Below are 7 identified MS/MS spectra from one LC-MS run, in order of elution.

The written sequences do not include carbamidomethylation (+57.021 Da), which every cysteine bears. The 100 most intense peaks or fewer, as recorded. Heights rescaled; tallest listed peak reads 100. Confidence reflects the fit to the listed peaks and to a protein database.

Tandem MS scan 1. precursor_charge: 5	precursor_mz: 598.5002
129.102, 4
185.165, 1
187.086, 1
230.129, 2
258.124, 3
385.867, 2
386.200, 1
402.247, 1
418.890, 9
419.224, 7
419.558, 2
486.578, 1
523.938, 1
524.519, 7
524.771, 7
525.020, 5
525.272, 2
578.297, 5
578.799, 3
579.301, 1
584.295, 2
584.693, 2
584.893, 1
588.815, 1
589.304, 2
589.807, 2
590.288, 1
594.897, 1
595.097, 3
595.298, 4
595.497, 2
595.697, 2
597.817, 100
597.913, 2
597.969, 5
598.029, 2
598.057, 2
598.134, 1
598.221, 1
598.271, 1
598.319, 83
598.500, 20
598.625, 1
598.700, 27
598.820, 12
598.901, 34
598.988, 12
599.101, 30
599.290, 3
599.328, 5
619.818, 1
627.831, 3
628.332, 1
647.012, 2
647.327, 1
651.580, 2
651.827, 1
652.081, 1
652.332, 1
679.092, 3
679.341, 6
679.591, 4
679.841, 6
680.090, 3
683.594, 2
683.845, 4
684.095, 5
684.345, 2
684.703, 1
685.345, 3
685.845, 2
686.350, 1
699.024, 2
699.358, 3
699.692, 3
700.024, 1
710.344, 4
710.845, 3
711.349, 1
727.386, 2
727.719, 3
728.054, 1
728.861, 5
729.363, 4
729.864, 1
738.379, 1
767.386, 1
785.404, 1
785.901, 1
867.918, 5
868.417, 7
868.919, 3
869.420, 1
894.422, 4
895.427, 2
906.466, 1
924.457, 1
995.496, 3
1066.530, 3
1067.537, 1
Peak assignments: 598.901 prec^5 2nd isotope, 599.101 prec^5 3rd isotope, 598.700 prec^5 isotope, 598.500 prec^5, 418.890 y10+++, 419.224 y10+++ isotope, 868.417 b14++ isotope, 867.918 b14++, 578.297 y9++, 728.861 y12++, 710.344 b11++, 595.298 prec-NH3^5 isotope, 729.363 y12++ isotope, 894.422 b7+, 868.919 b14++ 2nd isotope, 258.124 b2+, 699.358 y17+++ isotope, 710.845 b11++ isotope, 685.345 y11++, 578.799 y9++ isotope, 699.692 y17+++ 2nd isotope, 627.831 y10++, 595.097 prec-NH3^5, 595.497 prec-NH3^5 2nd isotope, 385.867 y9+++, 230.129 a2+, 699.024 y17+++, 685.845 y11++ isotope, 419.558 y10+++ 2nd isotope, 584.295 y23^5, 595.697 prec-NH3^5 3rd isotope, 895.427 b7+ isotope, 729.864 y12++ 2nd isotope, 386.200 y9+++ isotope, 869.420 b14++ 3rd isotope, 579.301 y9++ 2nd isotope, 594.897 prec-H2O^5, 628.332 y10++ isotope, 785.404 y13++, 700.024 y17+++ 3rd isotope, 402.247 y3+, 711.349 b11++ 2nd isotope, 686.350 y11++ 2nd isotope, 785.901 y13++ isotope, 906.466 y15++, 523.938 y13+++
ID: AWQEKNHPWLELSDVHRETTENIR (0.99)
Calculated mass: 2987.4638 Da
Backbone bonds with an ion: 10 of 23

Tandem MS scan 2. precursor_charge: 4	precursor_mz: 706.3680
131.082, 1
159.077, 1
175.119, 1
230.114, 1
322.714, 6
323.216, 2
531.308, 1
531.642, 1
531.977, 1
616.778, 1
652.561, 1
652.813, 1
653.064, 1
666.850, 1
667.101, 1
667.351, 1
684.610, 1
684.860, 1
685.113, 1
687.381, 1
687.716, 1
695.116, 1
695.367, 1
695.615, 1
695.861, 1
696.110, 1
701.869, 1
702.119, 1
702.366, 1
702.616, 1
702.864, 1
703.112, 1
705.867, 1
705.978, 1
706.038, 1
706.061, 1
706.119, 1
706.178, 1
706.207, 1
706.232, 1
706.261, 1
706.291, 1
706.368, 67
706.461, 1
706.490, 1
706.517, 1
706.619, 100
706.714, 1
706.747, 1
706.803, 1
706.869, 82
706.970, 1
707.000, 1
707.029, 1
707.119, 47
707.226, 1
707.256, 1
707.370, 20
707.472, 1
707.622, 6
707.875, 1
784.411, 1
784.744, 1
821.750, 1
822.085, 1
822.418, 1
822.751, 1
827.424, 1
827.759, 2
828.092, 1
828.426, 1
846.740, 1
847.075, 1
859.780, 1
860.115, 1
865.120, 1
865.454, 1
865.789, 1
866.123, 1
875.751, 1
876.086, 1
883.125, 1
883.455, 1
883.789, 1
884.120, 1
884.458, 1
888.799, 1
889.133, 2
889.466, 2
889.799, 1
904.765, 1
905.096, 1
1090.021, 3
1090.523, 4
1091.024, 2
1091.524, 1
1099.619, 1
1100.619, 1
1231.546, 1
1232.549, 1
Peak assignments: 706.368 prec++++, 322.714 y5++, 1090.523 b19++ isotope, 1090.021 b19++, 889.133 y22+++ isotope, 1091.024 b19++ 2nd isotope, 889.466 y22+++ 2nd isotope, 827.759 y20+++ isotope, 323.216 y5++ isotope, 865.454 y21+++ isotope, 888.799 y22+++, 828.092 y20+++ 2nd isotope, 531.308 y13+++, 702.616 prec-H2O++++ 3rd isotope, 827.424 y20+++, 531.642 y13+++ isotope, 702.366 prec-H2O++++ 2nd isotope, 865.120 y21+++, 883.455 b23+++, 230.114 b3+, 159.077 b2+, 667.101 y22++++ isotope, 883.789 b23+++ isotope, 666.850 y22++++, 131.082 a2+, 1091.524 b19++ 3rd isotope, 889.799 y22+++ 3rd isotope, 702.119 prec-H2O++++ isotope, 865.789 y21+++ 2nd isotope, 667.351 y22++++ 2nd isotope, 701.869 prec-H2O++++, 884.120 b23+++ 2nd isotope, 784.744 y19+++ isotope, 866.123 y21+++ 3rd isotope, 175.119 y1+, 685.113 y23++++ 2nd isotope, 884.458 b23+++ 3rd isotope, 531.977 y13+++ 2nd isotope, 828.426 y20+++ 3rd isotope, 1231.546 b11+, 684.610 y23++++, 684.860 y23++++ isotope, 784.411 y19+++, 1232.549 b11+ isotope
ID: SAAIEEERESEFALRPTFDLTVRR (0.90)
Calculated mass: 2821.4359 Da
Backbone bonds with an ion: 8 of 23

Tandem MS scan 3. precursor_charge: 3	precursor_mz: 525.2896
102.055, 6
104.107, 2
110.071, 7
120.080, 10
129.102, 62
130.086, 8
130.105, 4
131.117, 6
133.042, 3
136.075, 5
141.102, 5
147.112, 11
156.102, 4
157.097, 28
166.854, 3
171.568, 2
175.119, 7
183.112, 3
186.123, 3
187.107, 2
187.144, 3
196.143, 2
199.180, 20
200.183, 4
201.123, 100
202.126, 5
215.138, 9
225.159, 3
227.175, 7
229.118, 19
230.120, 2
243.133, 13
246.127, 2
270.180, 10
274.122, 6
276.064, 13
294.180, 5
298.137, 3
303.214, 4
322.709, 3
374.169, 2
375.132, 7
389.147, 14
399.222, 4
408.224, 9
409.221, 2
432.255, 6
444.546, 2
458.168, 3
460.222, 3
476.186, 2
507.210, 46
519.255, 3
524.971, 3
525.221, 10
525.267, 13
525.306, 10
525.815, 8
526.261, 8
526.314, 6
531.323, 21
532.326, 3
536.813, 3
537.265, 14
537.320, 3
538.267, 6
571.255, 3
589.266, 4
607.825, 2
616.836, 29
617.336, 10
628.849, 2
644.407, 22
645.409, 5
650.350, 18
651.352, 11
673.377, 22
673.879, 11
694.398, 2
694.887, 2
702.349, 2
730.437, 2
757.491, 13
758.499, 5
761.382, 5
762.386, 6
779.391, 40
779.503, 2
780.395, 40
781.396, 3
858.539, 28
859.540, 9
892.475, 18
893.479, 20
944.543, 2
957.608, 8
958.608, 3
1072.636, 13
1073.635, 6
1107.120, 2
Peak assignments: 201.123 a2+, 129.102 y1-H2O+, 616.836 y10++, 858.539 y7+, 644.407 y5+, 673.377 y11++, 531.323 y4+, 229.118 b2+, 389.147 internal-LCD, 757.491 y6+, 1072.636 y9+, 673.879 y11++ isotope, 147.112 y1+, 617.336 y10++ isotope, 859.540 y7+ isotope, 957.608 y8+, 130.086 y1-NH3+, 375.132 internal-CDV, 1073.635 y9+ isotope, 102.055 Imm-E, 432.255 y3+, 202.126 a2+ isotope, 758.499 y6+ isotope, 645.409 y5+ isotope, 130.105 y1-H2O+ isotope, 303.214 y2+, 532.326 y4+ isotope, 133.042 Imm-C(cam), 322.709 y5++, 958.608 y8+ isotope, 607.825 y10-H2O++, 230.120 b2+ isotope
ID: DILCDVTLIVERK (0.99)
Calculated mass: 1572.8545 Da
Backbone bonds with an ion: 11 of 12

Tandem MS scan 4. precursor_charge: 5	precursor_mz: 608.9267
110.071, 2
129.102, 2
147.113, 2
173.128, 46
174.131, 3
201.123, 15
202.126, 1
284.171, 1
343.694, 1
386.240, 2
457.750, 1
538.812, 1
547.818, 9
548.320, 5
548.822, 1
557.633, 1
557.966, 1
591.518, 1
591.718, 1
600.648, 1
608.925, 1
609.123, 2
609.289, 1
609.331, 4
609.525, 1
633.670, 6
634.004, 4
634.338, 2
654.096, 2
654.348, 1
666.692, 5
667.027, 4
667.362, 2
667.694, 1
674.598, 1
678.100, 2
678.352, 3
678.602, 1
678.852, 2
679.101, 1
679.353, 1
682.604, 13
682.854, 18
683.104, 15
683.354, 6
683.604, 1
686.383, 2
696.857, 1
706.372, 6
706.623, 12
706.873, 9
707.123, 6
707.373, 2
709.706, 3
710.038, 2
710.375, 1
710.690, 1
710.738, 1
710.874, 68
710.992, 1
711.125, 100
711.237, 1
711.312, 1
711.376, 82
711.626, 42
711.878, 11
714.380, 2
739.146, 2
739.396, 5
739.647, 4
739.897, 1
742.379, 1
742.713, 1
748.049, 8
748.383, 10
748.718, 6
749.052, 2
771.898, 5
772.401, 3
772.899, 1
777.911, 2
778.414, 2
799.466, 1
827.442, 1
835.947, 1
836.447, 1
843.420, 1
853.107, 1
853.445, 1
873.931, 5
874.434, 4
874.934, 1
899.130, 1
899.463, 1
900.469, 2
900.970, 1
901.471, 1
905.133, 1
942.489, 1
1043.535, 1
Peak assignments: 173.128 a2+, 201.123 b2+, 748.383 y19+++ isotope, 547.818 y9++, 748.049 y19+++, 633.670 y16+++, 748.718 y19+++ 2nd isotope, 771.898 y13++, 548.320 y9++ isotope, 666.692 y17+++, 634.004 y16+++ isotope, 667.027 y17+++ isotope, 174.131 a2+ isotope, 772.401 y13++ isotope, 709.706 y18+++, 634.338 y16+++ 2nd isotope, 710.038 y18+++ isotope, 667.362 y17+++ 2nd isotope, 749.052 y19+++ 3rd isotope, 129.102 y1-H2O+, 686.383 b6+, 609.123 prec^5 isotope, 900.469 y15++, 147.113 y1+, 110.071 Imm-H, 557.633 y14+++, 591.718 y25^5 isotope, 710.375 y18+++ 2nd isotope, 548.822 y9++ 2nd isotope, 835.947 y14++, 202.126 b2+ isotope, 900.970 y15++ isotope, 836.447 y14++ isotope, 557.966 y14+++ isotope, 799.466 b7+, 1043.535 b9+, 608.925 prec^5, 538.812 y9-H2O++, 457.750 b8++, 343.694 b6++, 600.648 y15+++, 591.518 y25^5, 901.471 y15++ 2nd isotope, 772.899 y13++ 2nd isotope, 667.694 y17+++ 3rd isotope, 284.171 y2+
ID: SLIDRTIDEVVEKGFEDDRIEALLHK (0.90)
Calculated mass: 3039.5877 Da
Backbone bonds with an ion: 13 of 25

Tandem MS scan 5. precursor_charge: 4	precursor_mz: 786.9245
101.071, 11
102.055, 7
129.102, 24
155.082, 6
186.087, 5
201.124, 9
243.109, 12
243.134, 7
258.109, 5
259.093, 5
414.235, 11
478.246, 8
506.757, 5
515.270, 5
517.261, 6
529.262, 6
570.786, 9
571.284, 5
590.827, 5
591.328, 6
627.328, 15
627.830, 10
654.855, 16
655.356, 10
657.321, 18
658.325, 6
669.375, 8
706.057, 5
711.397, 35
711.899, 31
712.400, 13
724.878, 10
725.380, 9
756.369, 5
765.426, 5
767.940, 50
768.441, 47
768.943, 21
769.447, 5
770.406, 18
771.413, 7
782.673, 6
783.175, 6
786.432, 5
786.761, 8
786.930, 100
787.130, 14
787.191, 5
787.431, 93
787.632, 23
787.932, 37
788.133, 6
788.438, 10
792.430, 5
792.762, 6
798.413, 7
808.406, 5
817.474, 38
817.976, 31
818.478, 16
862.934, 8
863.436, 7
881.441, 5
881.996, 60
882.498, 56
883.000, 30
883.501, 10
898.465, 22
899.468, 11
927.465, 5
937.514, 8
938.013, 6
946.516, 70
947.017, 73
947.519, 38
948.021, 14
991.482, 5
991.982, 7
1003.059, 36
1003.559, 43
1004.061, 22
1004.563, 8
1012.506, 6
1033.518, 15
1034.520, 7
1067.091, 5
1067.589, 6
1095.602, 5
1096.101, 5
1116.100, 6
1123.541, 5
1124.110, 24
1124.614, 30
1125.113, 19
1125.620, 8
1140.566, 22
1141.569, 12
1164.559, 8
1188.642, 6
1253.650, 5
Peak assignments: 947.017 y16++ isotope, 946.516 y16++, 881.996 y15++, 882.498 y15++ isotope, 767.940 y13++, 768.441 y13++ isotope, 1003.559 y17++ isotope, 947.519 y16++ 2nd isotope, 817.474 y14++, 1003.059 y17++, 711.397 y12++, 817.976 y14++ isotope, 711.899 y12++ isotope, 883.000 y15++ 2nd isotope, 1124.614 y20++ isotope, 1124.110 y20++, 129.102 y1-H2O+, 1004.061 y17++ 2nd isotope, 898.465 b7+, 1140.566 b10+, 768.943 y13++ 2nd isotope, 1125.113 y20++ 2nd isotope, 770.406 b6+, 657.321 b5+, 654.855 y11++, 818.478 y14++ 2nd isotope, 627.328 b11++, 948.021 y16++ 3rd isotope, 712.400 y12++ 2nd isotope, 1141.569 b10+ isotope, 243.109 internal-QGG, 414.235 b3+, 899.468 b7+ isotope, 101.071 Imm-Q, 655.356 y11++ isotope, 883.501 y15++ 3rd isotope, 627.830 b11++ isotope, 570.786 b10++, 1004.563 y17++ 3rd isotope, 1125.620 y20++ 3rd isotope, 937.514 y16-H2O++, 478.246 b8++, 243.134 internal-LE, 771.413 b6+ isotope, 102.055 Imm-E, 529.262 b4+, 792.762 y21+++ isotope, 591.328 y10++ isotope, 782.673 prec-NH3++++, 658.325 b5+ isotope, 1012.506 b9+, 1067.589 y18++ isotope, 938.013 y16-H2O++ isotope, 590.827 y10++, 769.447 y13++ 3rd isotope, 186.087 internal-QG, 1096.101 y19++ isotope, 1123.541 b10-NH3+, 1095.602 y19++, 1253.650 b11+, 756.369 b13++, 506.757 b9++, 881.441 b7-NH3+, 1067.091 y18++, 259.093 internal-EE, 792.430 y21+++, 571.284 b10++ isotope
ID: (carb)-KLEDQLQGGQLEEVILQAEHELNLARK (0.99)
Calculated mass: 3143.6575 Da
Backbone bonds with an ion: 15 of 26

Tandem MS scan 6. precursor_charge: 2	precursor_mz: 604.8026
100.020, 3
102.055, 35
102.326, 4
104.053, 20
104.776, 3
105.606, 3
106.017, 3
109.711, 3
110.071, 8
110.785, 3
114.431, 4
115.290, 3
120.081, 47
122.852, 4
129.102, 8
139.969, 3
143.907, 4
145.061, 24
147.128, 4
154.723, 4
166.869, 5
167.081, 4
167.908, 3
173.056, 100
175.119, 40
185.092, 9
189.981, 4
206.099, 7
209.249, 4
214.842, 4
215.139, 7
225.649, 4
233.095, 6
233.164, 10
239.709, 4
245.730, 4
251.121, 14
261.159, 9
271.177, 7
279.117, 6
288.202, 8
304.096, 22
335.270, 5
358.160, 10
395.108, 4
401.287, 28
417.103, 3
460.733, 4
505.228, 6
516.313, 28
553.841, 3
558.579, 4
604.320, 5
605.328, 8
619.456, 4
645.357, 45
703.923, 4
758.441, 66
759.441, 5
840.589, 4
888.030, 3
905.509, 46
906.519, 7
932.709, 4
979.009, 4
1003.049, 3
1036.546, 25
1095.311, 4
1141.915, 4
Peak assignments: 173.056 b1+, 758.441 y6+, 120.081 Imm-F, 905.509 y7+, 645.357 y5+, 175.119 y1+, 102.055 Imm-E, 516.313 y4+, 401.287 y3+, 1036.546 y8+, 145.061 a1+, 304.096 b2+, 104.053 Imm-M, 251.121 internal-MF-CO, 233.164 internal-FL-CO, 358.160 internal-LED, 261.159 internal-FL, 288.202 y2+, 271.177 y2-NH3+, 906.519 y7+ isotope, 279.117 internal-MF, 505.228 internal-FLED, 759.441 y6+ isotope
ID: (carb)-EMFLEDILR (0.99)
Calculated mass: 1207.5907 Da
Backbone bonds with an ion: 8 of 8

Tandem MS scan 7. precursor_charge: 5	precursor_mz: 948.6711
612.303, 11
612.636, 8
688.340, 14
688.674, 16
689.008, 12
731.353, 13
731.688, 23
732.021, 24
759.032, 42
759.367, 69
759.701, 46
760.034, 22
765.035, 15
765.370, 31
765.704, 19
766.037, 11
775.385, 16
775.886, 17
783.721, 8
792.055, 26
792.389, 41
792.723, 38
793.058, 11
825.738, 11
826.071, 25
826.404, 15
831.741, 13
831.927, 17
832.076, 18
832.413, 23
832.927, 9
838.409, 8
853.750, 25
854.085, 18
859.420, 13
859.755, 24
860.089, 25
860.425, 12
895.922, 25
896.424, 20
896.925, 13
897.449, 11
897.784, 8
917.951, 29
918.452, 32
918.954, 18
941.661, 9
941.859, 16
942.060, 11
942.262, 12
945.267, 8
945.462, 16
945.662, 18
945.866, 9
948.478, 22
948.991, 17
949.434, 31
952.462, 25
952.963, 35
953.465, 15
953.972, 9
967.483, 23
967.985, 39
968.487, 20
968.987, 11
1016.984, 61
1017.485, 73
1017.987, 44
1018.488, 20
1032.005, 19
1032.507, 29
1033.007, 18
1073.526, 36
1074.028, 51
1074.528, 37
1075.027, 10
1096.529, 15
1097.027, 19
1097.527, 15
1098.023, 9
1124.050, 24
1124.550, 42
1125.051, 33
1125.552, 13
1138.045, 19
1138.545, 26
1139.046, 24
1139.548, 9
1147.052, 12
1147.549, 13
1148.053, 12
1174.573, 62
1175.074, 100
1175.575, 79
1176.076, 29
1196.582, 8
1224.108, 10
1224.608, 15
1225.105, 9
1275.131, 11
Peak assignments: 1175.074 y19++ isotope, 1175.575 y19++ 2nd isotope, 1017.485 y16++ isotope, 1174.573 y19++, 1016.984 y16++, 1074.028 y17++ isotope, 1017.987 y16++ 2nd isotope, 1124.550 y18++ isotope, 967.985 b17++ isotope, 1074.528 y17++ 2nd isotope, 1073.526 y17++, 952.963 y15++ isotope, 1125.051 y18++ 2nd isotope, 918.452 b16++ isotope, 765.370 y12-NH3++, 1176.076 y19++ 3rd isotope, 917.951 b16++, 1032.507 b18++ isotope, 1138.545 b20-H2O++ isotope, 952.462 y15++, 895.922 y14++, 1124.050 y18++, 732.021 b19+++ 2nd isotope, 1139.046 b20-H2O++ 2nd isotope, 731.688 b19+++ isotope, 832.413 b22+++ 2nd isotope, 967.483 b17++, 896.424 y14++ isotope, 968.487 b17++ 2nd isotope, 1018.488 y16++ 3rd isotope, 1097.027 b19++ isotope, 1138.045 b20-H2O++, 1032.005 b18++, 918.954 b16++ 2nd isotope, 945.662 prec-NH3^5 2nd isotope, 832.076 b22+++ isotope, 1033.007 b18++ 2nd isotope, 775.886 b13++ isotope, 831.927 b14++, 688.674 b18+++ isotope, 945.462 prec-NH3^5 isotope, 775.385 b13++, 953.465 y15++ 2nd isotope, 1096.529 b19++, 1097.527 b19++ 2nd isotope, 765.035 b20+++, 1224.608 y20++ isotope, 688.340 b18+++, 831.741 b22+++, 731.353 b19+++, 1125.552 y18++ 3rd isotope, 896.925 y14++ 2nd isotope, 1147.549 b20++ isotope, 1147.052 b20++, 1148.053 b20++ 2nd isotope, 689.008 b18+++ 2nd isotope, 968.987 b17++ 3rd isotope, 612.303 b16+++, 1075.027 y17++ 3rd isotope, 1224.108 y20++, 945.866 prec-NH3^5 3rd isotope, 953.972 y15++ 3rd isotope, 1139.548 b20-H2O++ 3rd isotope, 1098.023 b19++ 3rd isotope, 1225.105 y20++ 2nd isotope, 1196.582 b21++, 612.636 b16+++ isotope, 838.409 y13++, 945.267 prec-NH3^5
ID: GRLHAYDQHLNMILGDVEETVTTIEIDEETYEEIYKSTKR (0.90)
Calculated mass: 4738.3072 Da
Backbone bonds with an ion: 14 of 39

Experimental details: Species: Homo sapiens. The sample: clinical group: histologically normal; time: fetal; material: ovary; extract: basic reversed-phase peptide fractionation; method: basic reversed-phase fractionation, LTQ Orbitrap Velos; fraction: 22. Cleavage enzyme: trypsin. Fragmentation used: HCD.